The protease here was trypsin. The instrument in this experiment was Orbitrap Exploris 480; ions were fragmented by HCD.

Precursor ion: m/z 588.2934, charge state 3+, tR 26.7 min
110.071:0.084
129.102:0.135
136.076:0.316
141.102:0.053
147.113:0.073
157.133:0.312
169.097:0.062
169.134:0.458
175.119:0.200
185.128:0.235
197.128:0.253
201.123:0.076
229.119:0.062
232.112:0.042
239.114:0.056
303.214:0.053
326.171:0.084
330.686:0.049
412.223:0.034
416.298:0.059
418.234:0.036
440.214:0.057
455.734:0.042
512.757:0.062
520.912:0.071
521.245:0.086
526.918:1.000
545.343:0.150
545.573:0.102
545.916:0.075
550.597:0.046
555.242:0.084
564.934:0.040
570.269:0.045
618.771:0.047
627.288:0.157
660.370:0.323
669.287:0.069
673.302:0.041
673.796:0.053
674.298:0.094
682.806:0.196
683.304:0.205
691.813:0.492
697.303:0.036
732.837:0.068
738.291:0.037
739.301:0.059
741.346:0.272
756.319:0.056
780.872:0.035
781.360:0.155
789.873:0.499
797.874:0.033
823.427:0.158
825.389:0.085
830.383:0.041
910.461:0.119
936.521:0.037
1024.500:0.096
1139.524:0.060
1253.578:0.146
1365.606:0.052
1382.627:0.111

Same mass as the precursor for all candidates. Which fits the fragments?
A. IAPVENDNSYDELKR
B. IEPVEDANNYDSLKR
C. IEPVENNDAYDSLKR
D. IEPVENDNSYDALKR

IAPVENDNSYDELKR, choice A.

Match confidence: 99%
Fragment ions:
136.076 Imm-Y
141.102 AP-28 internal
157.133 a2
169.097 AP internal
169.134 PV-28 internal
175.119 y1
185.128 b2
197.128 PV internal
201.123 VE-28 internal
229.119 VE internal
303.214 y2
326.171 PVE internal
330.686 y5^2
412.223 y6^2
416.298 y3
440.214 PVEN internal
455.734 y7^2
512.757 y8^2
526.918 y13^3
545.343 y4
550.597 y14^3
555.242 PVEND internal
570.269 y9^2
618.771 y10-17^2
627.288 y10^2
660.370 y5
669.287 PVENDN internal
682.806 y11-18^2
683.304 y11-17^2
691.813 y11^2
732.837 y12-17^2
741.346 y12^2
780.872 y13-18^2
781.360 y13-17^2
789.873 y13^2
823.427 y6
825.389 y14^2
910.461 y7
1024.500 y8
1139.524 y9
1253.578 y10
1365.606 y11-17
1382.627 y11